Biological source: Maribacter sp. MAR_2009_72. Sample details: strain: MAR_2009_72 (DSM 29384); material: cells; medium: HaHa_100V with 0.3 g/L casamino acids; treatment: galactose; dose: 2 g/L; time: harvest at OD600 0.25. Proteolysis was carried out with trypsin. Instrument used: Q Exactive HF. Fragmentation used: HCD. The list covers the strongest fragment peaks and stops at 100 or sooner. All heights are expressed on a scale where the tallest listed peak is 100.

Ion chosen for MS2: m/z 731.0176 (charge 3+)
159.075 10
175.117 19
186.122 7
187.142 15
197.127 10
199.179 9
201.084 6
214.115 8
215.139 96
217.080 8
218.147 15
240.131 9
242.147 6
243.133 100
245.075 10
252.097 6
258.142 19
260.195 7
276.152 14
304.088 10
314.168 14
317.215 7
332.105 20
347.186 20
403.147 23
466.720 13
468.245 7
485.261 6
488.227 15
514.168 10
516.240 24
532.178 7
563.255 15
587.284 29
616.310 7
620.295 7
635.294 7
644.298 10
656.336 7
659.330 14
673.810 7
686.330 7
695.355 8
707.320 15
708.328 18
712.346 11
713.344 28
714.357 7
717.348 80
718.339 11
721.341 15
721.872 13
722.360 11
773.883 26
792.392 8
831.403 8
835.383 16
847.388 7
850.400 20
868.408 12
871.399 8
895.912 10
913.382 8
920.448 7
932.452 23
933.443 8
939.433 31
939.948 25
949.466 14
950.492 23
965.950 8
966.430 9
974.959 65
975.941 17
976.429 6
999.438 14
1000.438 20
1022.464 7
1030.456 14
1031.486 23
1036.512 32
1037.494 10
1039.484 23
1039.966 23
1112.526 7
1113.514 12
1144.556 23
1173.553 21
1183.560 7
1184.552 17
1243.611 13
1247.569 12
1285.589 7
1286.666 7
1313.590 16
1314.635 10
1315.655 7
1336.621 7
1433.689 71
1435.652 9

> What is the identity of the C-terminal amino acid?
Lysine, K.

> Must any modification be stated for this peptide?
No, none to report.

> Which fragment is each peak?
b2	243.133
a2	215.139
y13^2	717.348
y13	1433.689
y18^2	974.959
y10	1036.512
y17^2	939.433
y11^2	587.284
y14^2	773.883
y9-NH3	932.452
y19^2	1039.484
y11	1173.553
y8	850.400
internal-SED	332.105
b9-H2O	1000.438
y3	347.186
y2-H2O	258.142
y13-H2O^2	708.328
y5	563.255
y9	949.466
b3	314.168
y2	276.152
y19-H2O^2	1030.456
y9-NH3^2	466.720
internal-ED	245.075
y16^2	895.912
internal-AS	159.075
y18-NH3^2	966.430
internal-SE	217.080
y18-H2O^2	965.950
y15^2	831.403
y12	1336.621
internal-EA	201.084

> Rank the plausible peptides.
IEASEDIPYHSVSTVSEAEK
Conf.: 99%